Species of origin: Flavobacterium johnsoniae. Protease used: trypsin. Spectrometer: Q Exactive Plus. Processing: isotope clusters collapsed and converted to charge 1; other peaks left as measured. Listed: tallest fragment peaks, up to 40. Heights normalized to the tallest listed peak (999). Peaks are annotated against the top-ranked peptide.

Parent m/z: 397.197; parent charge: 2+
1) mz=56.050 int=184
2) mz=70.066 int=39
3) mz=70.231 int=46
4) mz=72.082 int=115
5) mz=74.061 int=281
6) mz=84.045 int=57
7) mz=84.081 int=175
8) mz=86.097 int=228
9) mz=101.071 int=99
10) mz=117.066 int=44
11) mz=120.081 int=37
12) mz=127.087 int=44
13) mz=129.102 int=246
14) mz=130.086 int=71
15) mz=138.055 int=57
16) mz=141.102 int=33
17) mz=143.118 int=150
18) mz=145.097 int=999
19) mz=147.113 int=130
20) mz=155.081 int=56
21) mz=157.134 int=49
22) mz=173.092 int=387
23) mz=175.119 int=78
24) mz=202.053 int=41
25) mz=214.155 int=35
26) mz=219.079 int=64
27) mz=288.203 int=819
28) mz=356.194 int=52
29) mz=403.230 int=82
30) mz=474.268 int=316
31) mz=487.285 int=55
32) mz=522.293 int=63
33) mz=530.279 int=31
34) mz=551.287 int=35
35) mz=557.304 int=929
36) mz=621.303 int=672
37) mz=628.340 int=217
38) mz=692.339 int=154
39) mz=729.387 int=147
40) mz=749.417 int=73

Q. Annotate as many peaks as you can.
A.
| m/z | ion |
|---|---|
| 175.119 | y1 +R |
| 288.203 | y2 +L |
| 403.230 | y3 +D |
| 474.268 | y4 +A |
| 621.303 | y5 +M[Oxidation] |
| 692.339 | y6 +A |
| 173.092 | b2 +TA |
| 557.304 | y5-CH4SO |
| 628.340 | y6-CH4SO |
| 155.081 | b2-H2O |
| 74.061 | a1 |
| 145.097 | a2 |
| 219.079 | internal-AM[Oxidation] |
| 86.097 | imm L/I |

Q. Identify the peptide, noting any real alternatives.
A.
1. TAM[Oxidation]ADLR (high, 99%)

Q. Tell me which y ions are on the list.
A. y1, y2, y3, y4, y5 and y6.